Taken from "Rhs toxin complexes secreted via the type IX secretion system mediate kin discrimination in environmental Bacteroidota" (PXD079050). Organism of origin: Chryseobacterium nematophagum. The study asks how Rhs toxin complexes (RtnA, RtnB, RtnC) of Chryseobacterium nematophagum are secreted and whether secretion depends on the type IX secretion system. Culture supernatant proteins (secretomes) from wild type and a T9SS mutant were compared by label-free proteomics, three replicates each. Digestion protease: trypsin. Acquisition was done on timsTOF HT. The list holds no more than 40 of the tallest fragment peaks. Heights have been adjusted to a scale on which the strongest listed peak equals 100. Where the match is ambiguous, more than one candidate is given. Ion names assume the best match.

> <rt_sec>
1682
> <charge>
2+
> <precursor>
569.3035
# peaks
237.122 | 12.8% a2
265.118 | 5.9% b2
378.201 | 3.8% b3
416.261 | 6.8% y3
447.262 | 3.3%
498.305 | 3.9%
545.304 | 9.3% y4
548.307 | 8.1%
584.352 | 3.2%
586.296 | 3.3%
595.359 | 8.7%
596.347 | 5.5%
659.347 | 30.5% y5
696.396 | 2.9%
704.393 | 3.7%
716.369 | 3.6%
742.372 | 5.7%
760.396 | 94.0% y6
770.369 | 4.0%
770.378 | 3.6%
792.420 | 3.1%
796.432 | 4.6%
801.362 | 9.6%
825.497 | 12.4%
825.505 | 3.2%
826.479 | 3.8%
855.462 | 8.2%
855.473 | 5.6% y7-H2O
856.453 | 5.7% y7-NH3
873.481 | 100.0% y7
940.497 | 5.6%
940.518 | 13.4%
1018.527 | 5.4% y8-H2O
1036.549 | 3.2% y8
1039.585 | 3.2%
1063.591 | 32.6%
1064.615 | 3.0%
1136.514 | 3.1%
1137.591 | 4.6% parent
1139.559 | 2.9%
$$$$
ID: TYLTNEQIR
Chance of being right: 0.99
Theoretical neutral mass: 1136.5826 Da
Precursor error: +8.7 ppm
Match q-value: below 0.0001
Precursor neutral mass: 1136.592 Da
Order taken from the database: Q7-R9